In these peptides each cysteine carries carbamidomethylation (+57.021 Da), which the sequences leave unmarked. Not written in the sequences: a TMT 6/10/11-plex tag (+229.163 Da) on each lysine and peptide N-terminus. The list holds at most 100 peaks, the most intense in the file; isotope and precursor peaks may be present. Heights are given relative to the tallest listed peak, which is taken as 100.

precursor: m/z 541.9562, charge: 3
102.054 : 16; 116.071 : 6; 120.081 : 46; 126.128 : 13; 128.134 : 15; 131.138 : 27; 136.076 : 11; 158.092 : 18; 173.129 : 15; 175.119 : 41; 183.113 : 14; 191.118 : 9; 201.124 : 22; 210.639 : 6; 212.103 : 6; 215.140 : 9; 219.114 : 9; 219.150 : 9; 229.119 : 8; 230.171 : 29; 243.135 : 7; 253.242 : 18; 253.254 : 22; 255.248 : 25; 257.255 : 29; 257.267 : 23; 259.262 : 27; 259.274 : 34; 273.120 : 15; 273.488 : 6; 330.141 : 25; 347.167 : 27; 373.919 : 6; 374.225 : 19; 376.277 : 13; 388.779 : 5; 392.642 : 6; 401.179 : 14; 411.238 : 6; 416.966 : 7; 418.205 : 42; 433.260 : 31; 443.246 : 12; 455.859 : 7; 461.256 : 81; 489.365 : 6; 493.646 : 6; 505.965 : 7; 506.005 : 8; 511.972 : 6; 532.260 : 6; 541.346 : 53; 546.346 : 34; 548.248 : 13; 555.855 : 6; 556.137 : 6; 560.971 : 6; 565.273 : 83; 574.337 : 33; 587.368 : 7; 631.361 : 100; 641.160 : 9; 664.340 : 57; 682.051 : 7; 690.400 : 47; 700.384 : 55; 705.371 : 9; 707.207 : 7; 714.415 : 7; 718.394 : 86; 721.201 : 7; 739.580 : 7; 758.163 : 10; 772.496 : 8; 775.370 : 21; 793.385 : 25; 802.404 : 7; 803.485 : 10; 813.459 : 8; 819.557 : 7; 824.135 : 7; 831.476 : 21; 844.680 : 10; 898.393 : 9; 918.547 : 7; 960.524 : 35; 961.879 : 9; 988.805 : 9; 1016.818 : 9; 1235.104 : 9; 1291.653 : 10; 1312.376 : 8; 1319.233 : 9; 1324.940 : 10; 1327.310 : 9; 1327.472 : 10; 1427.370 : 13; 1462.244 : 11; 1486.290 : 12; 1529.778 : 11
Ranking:
#1 GSSIGSLEVFAGDR [confident]
Modified residues: only the fixed ones
Elemental formula: C67[13C]4H115N18[15N]O24
Precursor mass error: +0.0 ppm
Bond coverage: 11 of 13
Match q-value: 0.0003
Source protein: Uncharacterized protein (MGAL_10B013252, A0A8B6GPB5)
Location: 962-975
Neutral mass: 1622.847 Da
Residues the ladder does not order: G1-S2, G12-D13
Fragment assignments:
- y(1), 175.119
- y(3), 347.167
- y(4), 418.205
- y(5), 565.273
- y(6), 664.340
- y(7), 793.385
- b(2), 374.225
- b(3), 461.256
- b(4), 574.337
- b(5), 631.361
- b(6), 718.394
- b(7), 831.476
- b(8), 960.524
- y(1)-NH3, 158.092
- y(2)-NH3, 273.120
- y(3)-NH3, 330.141
- y(4)-NH3, 401.179
- y(5)-NH3, 548.248
- y(7)-H2O, 775.370
- b(3)-H2O, 443.246
- b(6)-H2O, 700.384
- b(7)-H2O, 813.459
- a(3), 433.260
- a(4), 546.346
- a(6), 690.400
- a(7), 803.485
- internal SI-CO, 173.129
- internal SI-H2O, 183.113
- internal FA-CO, 191.118
- internal SI, 201.124
- internal LE-CO, 215.140
- internal FA, 219.114
- internal EV, 229.119
- internal LE, 243.135
- immonium E, 102.054
- immonium F, 120.081
- whole tag, 230.171
- tag reporter, 126.128
- tag reporter, 128.134
- tag reporter, 131.138

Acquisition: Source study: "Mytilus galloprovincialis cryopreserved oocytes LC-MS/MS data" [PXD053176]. Sample species: Mytilus galloprovincialis. Digestion was done with trypsin. MS instrument: LTQ Orbitrap Elite.